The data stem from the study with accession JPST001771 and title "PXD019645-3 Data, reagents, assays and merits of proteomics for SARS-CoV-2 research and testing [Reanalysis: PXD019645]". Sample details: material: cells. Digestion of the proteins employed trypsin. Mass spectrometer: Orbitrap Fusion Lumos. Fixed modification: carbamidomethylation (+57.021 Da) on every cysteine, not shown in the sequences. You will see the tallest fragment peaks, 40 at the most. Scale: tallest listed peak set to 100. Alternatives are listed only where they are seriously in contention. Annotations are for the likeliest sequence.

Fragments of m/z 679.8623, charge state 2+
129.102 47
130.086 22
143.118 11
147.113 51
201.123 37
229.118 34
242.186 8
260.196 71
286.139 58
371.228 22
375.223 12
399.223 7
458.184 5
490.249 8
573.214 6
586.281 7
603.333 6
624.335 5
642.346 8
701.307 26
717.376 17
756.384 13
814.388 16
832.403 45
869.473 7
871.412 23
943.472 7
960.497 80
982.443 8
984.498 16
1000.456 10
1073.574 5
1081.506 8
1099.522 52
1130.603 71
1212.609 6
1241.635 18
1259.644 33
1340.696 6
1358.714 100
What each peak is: 129.102 = y_1-H2O | 130.086 = y_1-NH3 | 147.113 = y_1 | 201.123 = a_2 | 229.118 = b_2 | 242.186 = y_2-H2O | 260.196 = y_2 | 286.139 = b_3 | 371.228 = a_4 | 375.223 = y_3 | 399.223 = b_4 | 458.184 = int DNLD | 490.249 = y_4 | 603.333 = y_5 | 624.335 = b_6-H2O | 642.346 = b_6 | 717.376 = y_6 | 756.384 = b_7 | 814.388 = y_7-H2O | 832.403 = y_7 | 869.473 = b_8 | 943.472 = y_8-NH3 | 960.497 = y_8 | 984.498 = b_9 | 1073.574 = y_9 | 1081.506 = b_10-H2O | 1099.522 = b_10 | 1130.603 = y_10 | 1212.609 = b_11 | 1241.635 = y_11-H2O | 1259.644 = y_11 | 1358.714 = precursor
Suggested sequence: VEGIKDNLDDIK
Estimated confidence: 99%
Modified residues: none | Molecular formula: C58H99N15O22 | Calculated monoisotopic mass: 1357.7089 Da | Mass error: +0.8 ppm | Matched intensity: 90% | Cleavages seen: 11 of 11 | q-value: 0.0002 | Measured neutral mass: 1357.710 Da | Order taken from the database: none